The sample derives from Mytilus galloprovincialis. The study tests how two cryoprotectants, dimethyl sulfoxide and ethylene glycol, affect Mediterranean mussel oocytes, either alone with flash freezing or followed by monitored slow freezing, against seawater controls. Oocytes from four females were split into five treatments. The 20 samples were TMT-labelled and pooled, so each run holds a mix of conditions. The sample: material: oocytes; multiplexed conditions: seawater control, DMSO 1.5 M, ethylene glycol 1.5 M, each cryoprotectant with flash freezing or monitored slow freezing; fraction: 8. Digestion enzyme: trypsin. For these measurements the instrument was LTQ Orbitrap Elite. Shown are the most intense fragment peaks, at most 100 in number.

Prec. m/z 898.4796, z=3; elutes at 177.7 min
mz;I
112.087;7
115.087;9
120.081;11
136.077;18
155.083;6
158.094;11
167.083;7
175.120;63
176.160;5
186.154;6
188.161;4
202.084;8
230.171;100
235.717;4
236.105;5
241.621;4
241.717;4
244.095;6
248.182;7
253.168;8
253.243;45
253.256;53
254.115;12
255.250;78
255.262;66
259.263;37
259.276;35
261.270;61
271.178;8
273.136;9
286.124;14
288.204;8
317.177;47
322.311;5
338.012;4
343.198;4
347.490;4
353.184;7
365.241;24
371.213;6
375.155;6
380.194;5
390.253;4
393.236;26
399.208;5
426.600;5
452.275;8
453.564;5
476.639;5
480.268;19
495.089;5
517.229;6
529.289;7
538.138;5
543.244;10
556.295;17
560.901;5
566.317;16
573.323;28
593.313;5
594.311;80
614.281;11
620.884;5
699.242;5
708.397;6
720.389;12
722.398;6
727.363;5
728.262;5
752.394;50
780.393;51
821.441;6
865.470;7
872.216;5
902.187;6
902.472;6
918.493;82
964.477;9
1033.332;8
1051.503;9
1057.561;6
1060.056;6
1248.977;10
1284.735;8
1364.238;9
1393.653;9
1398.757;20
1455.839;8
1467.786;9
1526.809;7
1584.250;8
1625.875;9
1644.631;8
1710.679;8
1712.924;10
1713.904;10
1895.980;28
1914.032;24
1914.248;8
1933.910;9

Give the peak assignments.
175.120 y1 +R
288.204 y2 +L
573.323 y5 +PGM
720.389 y6 +F
821.441 y7 +T
918.493 y8 +P
708.397 y12++
865.470 y15++ +SVQ
1914.032 y17 +PS
393.236 b1 +(+229.16)-Y
480.268 b2 +S
594.311 b3 +N
780.393 b4 +W
964.477 b6 +PS
1051.503 b7 +S
1393.653 b10 +VQD
158.094 y1-NH3
271.178 y2-NH3
556.295 y5-NH3
1057.561 y9-NH3
529.289 y9-NH3++
1398.757 y12-NH3
1526.809 y13-NH3
1625.875 y14-NH3
1712.924 y15-NH3
365.241 a1
452.275 a2
566.317 a3
752.394 a4
155.083 int(PG)
202.084 int(SN)
244.095 int(QD)
286.124 int(PGM)
399.208 int(PGML)
614.281 int(PSSVQD)
112.087 R-NH3 immonium
120.081 F immonium
136.077 Y immonium
230.171 tag ion

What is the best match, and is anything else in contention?
(+229.16)-YSNWPSSVQDLLRPTFPGMLR - 99%

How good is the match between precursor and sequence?
Calculation gives m/z 898.4739, hence an error of +6.4 ppm.

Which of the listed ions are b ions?
b1, b2, b3, b4, b6, b7 and b10.

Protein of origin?
UDP-glucose:glycoprotein glucosyltransferase (MGAL_10B055210, A0A8B6CDP2), residues 454 to 474.